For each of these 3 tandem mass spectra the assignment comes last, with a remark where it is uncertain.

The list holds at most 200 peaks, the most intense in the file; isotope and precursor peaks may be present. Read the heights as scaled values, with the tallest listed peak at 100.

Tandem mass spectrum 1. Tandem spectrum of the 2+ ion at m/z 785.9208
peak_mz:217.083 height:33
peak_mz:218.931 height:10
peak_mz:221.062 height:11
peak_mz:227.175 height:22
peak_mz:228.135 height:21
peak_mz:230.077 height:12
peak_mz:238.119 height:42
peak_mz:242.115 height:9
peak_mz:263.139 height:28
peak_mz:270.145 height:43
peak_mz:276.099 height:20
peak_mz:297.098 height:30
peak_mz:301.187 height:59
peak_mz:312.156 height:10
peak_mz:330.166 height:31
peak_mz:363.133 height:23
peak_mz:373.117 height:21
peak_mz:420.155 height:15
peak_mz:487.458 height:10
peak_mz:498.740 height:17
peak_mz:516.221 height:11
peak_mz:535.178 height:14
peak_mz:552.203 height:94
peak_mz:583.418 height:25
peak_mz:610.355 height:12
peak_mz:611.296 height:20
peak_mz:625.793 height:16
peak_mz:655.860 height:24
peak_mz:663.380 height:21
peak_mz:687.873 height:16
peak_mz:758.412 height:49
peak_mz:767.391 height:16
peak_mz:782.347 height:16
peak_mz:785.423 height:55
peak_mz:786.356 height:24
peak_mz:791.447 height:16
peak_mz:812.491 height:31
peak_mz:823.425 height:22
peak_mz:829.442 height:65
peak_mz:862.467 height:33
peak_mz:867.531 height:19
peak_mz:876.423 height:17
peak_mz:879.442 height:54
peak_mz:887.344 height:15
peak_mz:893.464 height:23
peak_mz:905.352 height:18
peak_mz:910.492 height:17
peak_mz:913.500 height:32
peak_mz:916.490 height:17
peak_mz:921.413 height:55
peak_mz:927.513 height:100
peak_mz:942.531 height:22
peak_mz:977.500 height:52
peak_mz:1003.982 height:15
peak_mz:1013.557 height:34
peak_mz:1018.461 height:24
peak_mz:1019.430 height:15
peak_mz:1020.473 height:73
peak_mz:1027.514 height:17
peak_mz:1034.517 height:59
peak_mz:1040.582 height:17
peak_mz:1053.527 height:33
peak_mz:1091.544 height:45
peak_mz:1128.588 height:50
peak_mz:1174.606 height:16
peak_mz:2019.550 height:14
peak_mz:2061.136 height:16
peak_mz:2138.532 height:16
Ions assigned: 758.412 (y7), 829.442 (y8 +A), 942.531 (y9 +I), 1013.557 (y10 +A), 1128.588 (y11 +D), 217.083 (b2 +SE), 330.166 (b3 +L), 312.156 (b3-H2O), 611.296 (b6-H2O)
Matches:
#1 SELIDAIAASAD[+57.0215]IPK: speculative, 20%
#2 SELIDAIAASADIPK[+57.0215]: speculative, 20%

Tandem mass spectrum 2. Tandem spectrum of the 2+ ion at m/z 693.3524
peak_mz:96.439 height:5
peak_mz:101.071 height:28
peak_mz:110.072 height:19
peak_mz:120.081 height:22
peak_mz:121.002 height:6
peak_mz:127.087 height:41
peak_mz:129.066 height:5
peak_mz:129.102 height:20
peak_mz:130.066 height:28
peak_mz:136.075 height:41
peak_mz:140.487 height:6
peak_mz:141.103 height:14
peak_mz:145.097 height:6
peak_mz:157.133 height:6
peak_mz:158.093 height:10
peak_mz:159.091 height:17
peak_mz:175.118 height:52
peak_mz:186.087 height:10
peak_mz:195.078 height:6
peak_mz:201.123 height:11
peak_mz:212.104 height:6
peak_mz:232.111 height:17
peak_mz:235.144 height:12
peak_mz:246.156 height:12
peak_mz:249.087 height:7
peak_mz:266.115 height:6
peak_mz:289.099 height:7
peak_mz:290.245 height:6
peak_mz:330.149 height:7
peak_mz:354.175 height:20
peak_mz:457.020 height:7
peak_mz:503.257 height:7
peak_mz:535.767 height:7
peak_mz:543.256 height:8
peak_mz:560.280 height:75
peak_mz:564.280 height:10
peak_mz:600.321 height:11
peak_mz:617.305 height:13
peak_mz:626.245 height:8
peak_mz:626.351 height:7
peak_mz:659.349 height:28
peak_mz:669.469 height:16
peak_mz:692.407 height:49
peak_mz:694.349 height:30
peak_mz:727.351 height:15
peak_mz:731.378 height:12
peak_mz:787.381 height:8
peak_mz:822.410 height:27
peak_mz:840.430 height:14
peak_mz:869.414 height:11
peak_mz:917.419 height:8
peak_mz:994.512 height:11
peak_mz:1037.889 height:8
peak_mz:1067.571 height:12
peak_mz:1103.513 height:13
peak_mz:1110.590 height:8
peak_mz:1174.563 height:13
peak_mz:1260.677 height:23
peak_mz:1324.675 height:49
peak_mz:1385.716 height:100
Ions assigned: 175.118 (y1 +R), 564.280 (y4 +NQF), 727.351 (y5 +Y), 840.430 (y6 +L), 1110.590 (y8 +VK[+43.0058]), 659.349 (b5), 822.410 (b6 +Y), 158.093 (y1-NH3), 994.512 (y7-NH3), 101.071 (a1), 120.081 (immonium F), 136.075 (immonium Y)
Matches:
#1 QM[+15.9949]VK[+43.0058]LYNQFR: tentative, 50%
#2 [+43.0058]-QM[+15.9949]VKLYNQFR: speculative, 20%

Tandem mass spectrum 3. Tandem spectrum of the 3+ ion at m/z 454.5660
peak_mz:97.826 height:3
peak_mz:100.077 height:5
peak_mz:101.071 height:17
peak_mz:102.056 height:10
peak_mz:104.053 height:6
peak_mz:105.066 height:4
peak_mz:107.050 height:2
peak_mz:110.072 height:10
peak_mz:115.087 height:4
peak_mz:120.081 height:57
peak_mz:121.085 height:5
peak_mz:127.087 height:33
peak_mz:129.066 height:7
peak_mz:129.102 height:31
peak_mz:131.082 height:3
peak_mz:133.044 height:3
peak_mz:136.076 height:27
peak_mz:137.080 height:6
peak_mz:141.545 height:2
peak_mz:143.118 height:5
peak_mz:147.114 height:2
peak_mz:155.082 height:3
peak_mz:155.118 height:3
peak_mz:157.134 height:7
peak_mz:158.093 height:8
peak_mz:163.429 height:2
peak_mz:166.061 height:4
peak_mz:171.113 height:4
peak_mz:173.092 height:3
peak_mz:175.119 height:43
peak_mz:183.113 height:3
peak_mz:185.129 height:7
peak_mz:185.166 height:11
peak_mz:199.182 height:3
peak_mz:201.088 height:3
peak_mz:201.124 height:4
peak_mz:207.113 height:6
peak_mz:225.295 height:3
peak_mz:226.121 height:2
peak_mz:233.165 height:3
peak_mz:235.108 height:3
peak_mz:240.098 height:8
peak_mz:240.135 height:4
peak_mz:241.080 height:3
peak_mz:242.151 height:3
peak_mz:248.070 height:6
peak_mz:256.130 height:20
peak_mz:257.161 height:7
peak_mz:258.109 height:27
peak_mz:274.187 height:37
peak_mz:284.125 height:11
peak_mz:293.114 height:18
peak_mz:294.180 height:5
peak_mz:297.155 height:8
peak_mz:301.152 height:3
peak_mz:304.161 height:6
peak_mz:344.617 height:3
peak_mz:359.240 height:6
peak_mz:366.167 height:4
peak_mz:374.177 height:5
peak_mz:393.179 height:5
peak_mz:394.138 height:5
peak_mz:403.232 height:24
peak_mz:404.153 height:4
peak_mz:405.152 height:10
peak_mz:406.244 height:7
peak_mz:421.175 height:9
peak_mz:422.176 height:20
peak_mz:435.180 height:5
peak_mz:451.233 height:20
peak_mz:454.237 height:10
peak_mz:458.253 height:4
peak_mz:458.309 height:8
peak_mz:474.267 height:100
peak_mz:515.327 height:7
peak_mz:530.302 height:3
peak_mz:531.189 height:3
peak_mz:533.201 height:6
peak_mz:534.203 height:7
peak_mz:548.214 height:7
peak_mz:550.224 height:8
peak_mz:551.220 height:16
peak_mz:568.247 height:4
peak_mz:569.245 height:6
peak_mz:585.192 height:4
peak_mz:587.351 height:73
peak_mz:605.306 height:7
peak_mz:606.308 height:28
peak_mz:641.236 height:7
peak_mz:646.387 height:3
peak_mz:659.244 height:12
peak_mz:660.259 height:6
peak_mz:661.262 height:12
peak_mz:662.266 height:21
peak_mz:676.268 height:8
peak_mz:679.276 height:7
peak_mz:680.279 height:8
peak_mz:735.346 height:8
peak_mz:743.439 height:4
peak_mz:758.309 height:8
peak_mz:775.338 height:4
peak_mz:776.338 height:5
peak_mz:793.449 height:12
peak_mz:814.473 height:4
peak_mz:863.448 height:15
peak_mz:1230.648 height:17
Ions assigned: 175.119 (y1 +R), 274.187 (y2 +V), 403.232 (y3 +E), 474.267 (y4 +A), 587.351 (y5 +L), 294.180 (y5²⁺), 743.439 (y7 +GV), 814.473 (y8 +A), 248.070 (b2 +SC[+57.0215]), 548.214 (b4 +EK[+43.0058]), 676.268 (b6 +AG), 775.338 (b7 +V), 158.093 (y1-NH3), 257.161 (y2-NH3), 531.189 (b4-NH3), 659.244 (b6-NH3), 758.309 (b7-NH3), 102.056 (immonium E), 133.044 (immonium C(cam))
Matches:
#1 SC[+57.0215]EK[+43.0058]AGVLAEVR: good, 85%

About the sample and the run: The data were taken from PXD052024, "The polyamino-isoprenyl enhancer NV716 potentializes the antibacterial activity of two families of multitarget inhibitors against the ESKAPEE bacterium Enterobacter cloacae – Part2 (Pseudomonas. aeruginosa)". Organism: Pseudomonas aeruginosa BWHPSA046. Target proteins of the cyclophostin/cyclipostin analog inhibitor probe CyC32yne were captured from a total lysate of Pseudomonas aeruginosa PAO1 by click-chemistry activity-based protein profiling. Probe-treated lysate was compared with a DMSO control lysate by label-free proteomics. Cleaved with trypsin. MS instrument: Q Exactive Plus. Processing: isotope clusters collapsed and converted to charge 1; other peaks left as measured.